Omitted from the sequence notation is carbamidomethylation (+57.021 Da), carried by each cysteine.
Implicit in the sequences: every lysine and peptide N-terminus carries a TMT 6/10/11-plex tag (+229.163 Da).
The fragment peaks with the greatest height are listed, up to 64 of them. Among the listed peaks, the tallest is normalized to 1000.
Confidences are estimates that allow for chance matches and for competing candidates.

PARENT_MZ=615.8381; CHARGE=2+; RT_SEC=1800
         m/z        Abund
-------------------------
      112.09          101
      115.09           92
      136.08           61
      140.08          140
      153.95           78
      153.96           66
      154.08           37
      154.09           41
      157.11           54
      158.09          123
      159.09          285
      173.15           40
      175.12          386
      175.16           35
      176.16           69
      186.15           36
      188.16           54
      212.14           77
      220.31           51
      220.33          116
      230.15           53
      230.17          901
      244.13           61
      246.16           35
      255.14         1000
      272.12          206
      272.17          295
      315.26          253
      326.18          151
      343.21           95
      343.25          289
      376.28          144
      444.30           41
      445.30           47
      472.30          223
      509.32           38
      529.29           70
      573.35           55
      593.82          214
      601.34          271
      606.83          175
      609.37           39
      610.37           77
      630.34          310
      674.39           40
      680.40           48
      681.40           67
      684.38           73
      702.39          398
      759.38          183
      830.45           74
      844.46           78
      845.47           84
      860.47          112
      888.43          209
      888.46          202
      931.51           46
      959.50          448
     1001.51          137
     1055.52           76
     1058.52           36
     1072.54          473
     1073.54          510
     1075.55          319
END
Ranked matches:
- IEETWAPR (0.99)
Modifications: only the fixed ones; Chemical formula: C53[13C]4H88N13[15N]O16; Mass error: +0.7 ppm; Explained intensity: 64%; Bond coverage: 7 of 7; Source protein: Cupin domain-containing protein (DQK91_14155, A0A6P1ZG01); Taxon: Oceanidesulfovibrio marinus; Neutral mass: 1229.662 Da
Fragment annotation: 175.12 y1, 272.17 y2, 343.21 y3, 529.29 y4, 630.34 y5, 759.38 y6, 888.43 y7, 343.25 b1, 472.30 b2, 601.34 b3, 702.39 b4, 888.46 b5, 959.50 b6, 157.11 y1-H2O, 158.09 y1-NH3, 255.14 y2-NH3, 326.18 y3-NH3, 684.38 b4-H2O, 315.26 a1, 444.30 a2, 573.35 a3, 674.39 a4, 860.47 a5, 931.51 a6, 606.83 precursor-H2O++, 112.09 immonium R-NH3, 159.09 immonium W, 230.17 whole tag

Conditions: Species: Oceanidesulfovibrio marinus. Recorded for this sample: run type: fraction series; strain: CS1; material: cells. Peptides were generated by digestion with trypsin. Fragmentation: HCD; instrument: Q Exactive Plus.